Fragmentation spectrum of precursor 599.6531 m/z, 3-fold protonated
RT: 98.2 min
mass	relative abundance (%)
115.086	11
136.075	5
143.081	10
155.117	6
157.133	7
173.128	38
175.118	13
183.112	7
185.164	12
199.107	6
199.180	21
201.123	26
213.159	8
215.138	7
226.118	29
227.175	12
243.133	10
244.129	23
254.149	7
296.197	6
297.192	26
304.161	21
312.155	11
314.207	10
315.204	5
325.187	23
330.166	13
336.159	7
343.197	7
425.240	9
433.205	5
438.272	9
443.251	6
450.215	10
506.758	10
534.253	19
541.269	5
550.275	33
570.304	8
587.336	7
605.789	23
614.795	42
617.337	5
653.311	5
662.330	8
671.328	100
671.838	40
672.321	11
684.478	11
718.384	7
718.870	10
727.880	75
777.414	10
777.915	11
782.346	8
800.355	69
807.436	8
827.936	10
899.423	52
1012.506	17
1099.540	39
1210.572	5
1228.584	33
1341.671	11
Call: AATVLLESLVEHTEER
How sure: 0.99
Formula: C77H129N21O28; Precursor error: +3.3 ppm; Share of listed intensity explained: 76%; Backbone bonds with an ion: 14 of 15; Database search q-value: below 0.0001; Protein's organism: Mycobacterium tuberculosis
Peak identities: 175.12 y1; 304.16 y2; 433.21 y3; 534.25 y4; 336.16 y5(2+); 800.36 y6; 899.42 y7; 450.22 y7(2+); 1012.51 y8; 506.76 y8(2+); 1099.54 y9; 550.28 y9(2+); 1228.58 y10; 614.80 y10(2+); 1341.67 y11; 727.88 y12(2+); 777.41 y13(2+); 827.94 y14(2+); 143.08 b2; 244.13 b3; 343.20 b4; 782.35 y6-H2O; 541.27 y9-H2O(2+); 1210.57 y10-H2O; 605.79 y10-H2O(2+); 662.33 y11-H2O(2+); 718.87 y12-H2O(2+); 226.12 b3-H2O; 325.19 b4-H2O; 438.27 b5-H2O; 115.09 a2; 315.20 a4; 173.13 TV-CO internal; 183.11 TV-H2O internal; 185.16 VL-CO internal; 199.18 LL-CO internal; 201.12 TV internal; 213.16 VL internal; 215.14 LE-CO internal; 227.18 LL internal; 243.13 LE internal; 296.20 TVL-H2O internal; 312.16 LES-H2O internal; 314.21 TVL internal; 330.17 LES internal; 443.25 LLES internal; 777.92 y13(2+) 13C

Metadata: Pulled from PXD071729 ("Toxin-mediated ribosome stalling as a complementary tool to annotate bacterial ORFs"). Species sampled: Mycobacterium tuberculosis H37Rv. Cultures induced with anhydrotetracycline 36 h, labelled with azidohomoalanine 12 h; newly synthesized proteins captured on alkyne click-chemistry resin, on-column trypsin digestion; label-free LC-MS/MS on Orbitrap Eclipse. The proteins underwent trypsin digestion. What were the spectra measured on? Orbitrap Eclipse.